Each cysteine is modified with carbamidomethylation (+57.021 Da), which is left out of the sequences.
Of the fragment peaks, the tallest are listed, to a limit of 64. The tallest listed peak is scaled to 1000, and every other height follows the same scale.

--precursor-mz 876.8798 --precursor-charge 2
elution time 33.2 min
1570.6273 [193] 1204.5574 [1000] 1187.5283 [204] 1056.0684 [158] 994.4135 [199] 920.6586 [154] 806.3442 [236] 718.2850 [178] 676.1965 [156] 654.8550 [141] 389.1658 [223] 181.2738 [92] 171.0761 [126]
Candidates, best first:
- TSEACPLTSAQGENCK, probability 0.90
Modifications: only the fixed ones; Molecular formula: C68H113N21O29S2; Precursor mass error: -0.2 ppm; Intensity explained: 71%; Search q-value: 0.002
Matched peaks: [(171.0761, "b2-H2O"), (389.1658, "b4"), (718.2850, "y6-NH3"), (806.3442, "y7"), (994.4135, "y9"), (1187.5283, "y11-NH3"), (1204.5574, "y11")]

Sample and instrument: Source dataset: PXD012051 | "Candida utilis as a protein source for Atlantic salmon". organism=Salmo salar. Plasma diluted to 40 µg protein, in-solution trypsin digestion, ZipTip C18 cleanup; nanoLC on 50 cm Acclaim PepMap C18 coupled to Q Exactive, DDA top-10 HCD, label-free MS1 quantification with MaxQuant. Protein digestion was performed with trypsin. The instrument in this experiment was Q Exactive.